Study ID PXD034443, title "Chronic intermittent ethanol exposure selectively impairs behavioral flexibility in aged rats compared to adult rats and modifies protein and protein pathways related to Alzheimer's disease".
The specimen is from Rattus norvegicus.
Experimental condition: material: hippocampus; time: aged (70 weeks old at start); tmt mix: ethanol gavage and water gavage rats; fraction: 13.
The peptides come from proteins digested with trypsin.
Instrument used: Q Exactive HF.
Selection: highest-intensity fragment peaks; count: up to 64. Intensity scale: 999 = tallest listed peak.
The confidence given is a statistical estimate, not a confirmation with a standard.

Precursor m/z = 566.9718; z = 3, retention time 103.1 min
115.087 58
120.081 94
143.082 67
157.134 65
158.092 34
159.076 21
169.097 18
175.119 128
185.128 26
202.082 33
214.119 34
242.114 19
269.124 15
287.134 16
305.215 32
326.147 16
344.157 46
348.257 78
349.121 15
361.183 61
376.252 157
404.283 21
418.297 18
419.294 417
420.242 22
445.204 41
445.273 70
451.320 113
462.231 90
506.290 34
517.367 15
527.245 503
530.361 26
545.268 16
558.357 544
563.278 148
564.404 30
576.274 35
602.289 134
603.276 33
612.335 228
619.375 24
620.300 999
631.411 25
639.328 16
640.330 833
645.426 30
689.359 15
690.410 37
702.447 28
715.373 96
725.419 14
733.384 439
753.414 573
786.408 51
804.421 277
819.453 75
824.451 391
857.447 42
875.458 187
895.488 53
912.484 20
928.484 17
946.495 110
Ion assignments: y1 = 175.119 | y3 = 361.183 | y4 = 462.231 | y5 = 563.278 | y6 = 620.300 | y7 = 733.384 | y8 = 804.421 | y9 = 875.458 | y10 = 946.495 | b1 = 376.252 | b2 = 527.245 | b3 = 640.330 | b4 = 753.414 | b5 = 824.451 | b6 = 895.488 | y1-NH3 = 158.092 | y2-NH3 = 287.134 | y3-NH3 = 344.157 | y4-NH3 = 445.204 | y5-H2O = 545.268 | y6-H2O = 602.289 | y6-NH3 = 603.276 | y7-H2O = 715.373 | y8-H2O = 786.408 | y9-H2O = 857.447 | y10-H2O = 928.484 | a1 = 348.257 | a3 = 612.335 | a4 = 725.419 | AA-CO internal = 115.087 | AA internal = 143.082 | LA-CO internal = 157.134 | GT internal = 159.076 | LA internal = 185.128 | AAA internal = 214.119 | cleaved tag = 305.215
Proposed peptides: {"[+304.2071]-AC[+47.9847]LLAAALGTTGER": "90%"}
Modified residues: a TMTpro tag on the N-terminus and trioxidation on C2 | Error: -0.4 ppm | Backbone bonds with an ion: 12 of 13 | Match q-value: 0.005 | From protein: Kelch repeat and BTB domain containing 11 (Kbtbd11, D4A5J1) | Protein positions: 300-313